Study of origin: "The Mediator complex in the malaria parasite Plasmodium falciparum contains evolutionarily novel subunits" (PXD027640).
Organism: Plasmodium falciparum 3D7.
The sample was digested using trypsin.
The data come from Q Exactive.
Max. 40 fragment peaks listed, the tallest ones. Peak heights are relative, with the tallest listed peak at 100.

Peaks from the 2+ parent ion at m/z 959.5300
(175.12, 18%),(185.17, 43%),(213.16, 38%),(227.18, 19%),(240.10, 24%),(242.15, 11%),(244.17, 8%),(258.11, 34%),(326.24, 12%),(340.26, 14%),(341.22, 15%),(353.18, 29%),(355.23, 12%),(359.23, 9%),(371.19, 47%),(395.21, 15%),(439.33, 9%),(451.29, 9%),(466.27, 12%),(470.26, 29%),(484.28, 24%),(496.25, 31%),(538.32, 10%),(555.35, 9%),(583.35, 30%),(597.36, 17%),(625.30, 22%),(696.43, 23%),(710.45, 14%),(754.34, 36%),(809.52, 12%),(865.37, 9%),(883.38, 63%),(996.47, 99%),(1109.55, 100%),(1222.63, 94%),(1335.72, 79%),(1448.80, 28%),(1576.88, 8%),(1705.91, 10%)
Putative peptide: VIEQLLLLLEEETGYR
Assignment confidence: almost certain
Next best: none in contention
Mods: none | Theoretical neutral mass: 1917.0459 Da | Precursor error: -0.2 ppm | Explained intensity: 89% | Backbone bonds with an ion: 12 of 15 | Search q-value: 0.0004 | Protein's organism: Plasmodium falciparum | Measured neutral mass: 1917.045 Da | Order taken from the database: V1-I2, E3-Q4, G14-Y15
Fragment ions:
mz,ion
175.12,y1
395.21,y3
496.25,y4
625.30,y5
754.34,y6
883.38,y7
996.47,y8
1109.55,y9
1222.63,y10
1335.72,y11
1448.80,y12
1705.91,y14
213.16,b2
470.26,b4
583.35,b5
696.43,b6
809.52,b7
865.37,y7-H2O
185.17,a2
555.35,a5
227.18,internal LL
240.10,internal EQ-H2O
242.15,internal QL
258.11,internal EQ
340.26,internal LLL
353.18,internal IEQ-H2O
355.23,internal QLL
371.19,internal IEQ
484.28,internal IEQL